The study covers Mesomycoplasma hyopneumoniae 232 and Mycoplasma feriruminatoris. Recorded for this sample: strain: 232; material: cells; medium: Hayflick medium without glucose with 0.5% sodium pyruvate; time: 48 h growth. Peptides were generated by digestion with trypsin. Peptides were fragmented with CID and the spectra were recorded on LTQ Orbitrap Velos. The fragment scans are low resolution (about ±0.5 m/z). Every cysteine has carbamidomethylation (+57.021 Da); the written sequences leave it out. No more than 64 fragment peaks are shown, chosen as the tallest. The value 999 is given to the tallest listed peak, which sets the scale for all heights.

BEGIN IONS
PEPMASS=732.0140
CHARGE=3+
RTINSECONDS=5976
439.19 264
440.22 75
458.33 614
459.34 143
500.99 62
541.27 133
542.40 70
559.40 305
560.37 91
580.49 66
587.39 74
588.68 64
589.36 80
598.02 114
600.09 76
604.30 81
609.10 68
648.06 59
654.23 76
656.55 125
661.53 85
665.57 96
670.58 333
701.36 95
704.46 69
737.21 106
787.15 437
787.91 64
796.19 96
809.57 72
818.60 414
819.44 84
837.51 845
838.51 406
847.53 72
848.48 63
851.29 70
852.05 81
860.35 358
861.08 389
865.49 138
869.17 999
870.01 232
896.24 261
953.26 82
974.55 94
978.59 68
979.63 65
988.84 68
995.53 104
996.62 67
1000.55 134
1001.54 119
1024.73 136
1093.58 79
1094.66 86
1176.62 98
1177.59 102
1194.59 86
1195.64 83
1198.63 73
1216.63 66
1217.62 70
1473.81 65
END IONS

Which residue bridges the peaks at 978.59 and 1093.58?
The distance between the peaks is 114.99, which fits the residue mass of aspartate (D), 115.03.

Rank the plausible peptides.
* EAANAFNFLDTYDYTPITK - 0.99

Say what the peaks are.
439.19 = b5-H2O, 458.33 = y4, 459.34 = y4 isotope, 500.99 = y8^2, 559.40 = y5, 560.37 = y5 isotope, 598.02 = b11^2, 604.30 = b6, 609.10 = y10^2, 656.55 = y11-H2O^2, 665.57 = y11^2, 670.58 = b12-H2O^2, 701.36 = b7-NH3, 704.46 = y6-H2O, 737.21 = b13^2, 787.15 = y13-H2O^2, 796.19 = y13^2, 809.57 = b14-H2O^2, 818.60 = b14^2, 837.51 = y7, 838.51 = y7 isotope, 865.49 = b8, 869.17 = b15^2, 978.59 = b9, 1000.55 = y8, 1024.73 = b18^2 or y18-NH3^2, 1093.58 = b10, 1176.62 = b11-H2O, 1177.59 = b11-NH3, 1194.59 = b11, 1198.63 = y10-H2O, 1216.63 = y10

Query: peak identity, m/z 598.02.
mz=598.02; ion=b11^2; description=the first 11 residues (EAANAFNFLDT), charge 2+